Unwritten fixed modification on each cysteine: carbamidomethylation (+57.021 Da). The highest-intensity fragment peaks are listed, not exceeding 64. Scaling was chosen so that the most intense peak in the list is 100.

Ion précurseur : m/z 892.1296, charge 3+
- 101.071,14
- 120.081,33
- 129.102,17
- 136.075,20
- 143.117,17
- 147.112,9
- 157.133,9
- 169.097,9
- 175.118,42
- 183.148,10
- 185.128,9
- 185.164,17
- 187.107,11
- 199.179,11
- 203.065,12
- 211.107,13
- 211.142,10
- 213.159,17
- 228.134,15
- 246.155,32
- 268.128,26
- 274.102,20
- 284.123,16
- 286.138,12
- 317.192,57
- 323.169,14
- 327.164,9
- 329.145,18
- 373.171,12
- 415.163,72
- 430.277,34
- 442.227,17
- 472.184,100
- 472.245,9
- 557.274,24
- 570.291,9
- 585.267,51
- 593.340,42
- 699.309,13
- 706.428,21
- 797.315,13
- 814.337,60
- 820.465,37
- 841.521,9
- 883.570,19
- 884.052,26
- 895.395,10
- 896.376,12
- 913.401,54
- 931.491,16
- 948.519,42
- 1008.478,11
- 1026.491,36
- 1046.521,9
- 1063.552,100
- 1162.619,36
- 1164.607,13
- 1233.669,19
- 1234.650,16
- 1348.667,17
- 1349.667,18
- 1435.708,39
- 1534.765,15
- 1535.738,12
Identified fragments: [(175.118, "y1 +R"), (246.155, "y2 +A"), (317.192, "y3 +A"), (430.277, "y4 +L"), (593.340, "y5 +Y"), (706.428, "y6 +L"), (820.465, "y7 +N"), (948.519, "y8 +Q"), (1063.552, "y9 +D"), (1162.619, "y10 +V"), (1233.669, "y11 +A"), (1348.667, "y12 +D"), (1435.708, "y13 +S"), (1534.765, "y14 +V"), (228.134, "b2 +LN"), (931.491, "y8-NH3"), (1046.521, "y9-NH3"), (211.107, "b2-NH3"), (268.128, "b3-NH3"), (157.133, "internal LA-CO"), (169.097, "internal VS-H2O"), (185.128, "internal LA"), (185.164, "internal VL-CO"), (187.107, "internal VS"), (203.065, "internal SD"), (213.159, "internal VL"), (274.102, "internal SDA"), (286.138, "internal DAV"), (329.145, "internal NDV"), (373.171, "internal VSDA"), (442.227, "internal LNDV"), (101.071, "imm Q"), (136.075, "imm Y"), (1349.667, "y12 13C")]
Best hit: LNGMGLNDVLIVSDAVDQNLYLAAR (confident, 99%)
Mods: none; Matched intensity: 54%; Bonds covered: 15 of 24; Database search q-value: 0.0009; Observed mass: 2673.367 Da

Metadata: Digest: trypsin. Spectra from Q Exactive HF, fragmentation method HCD.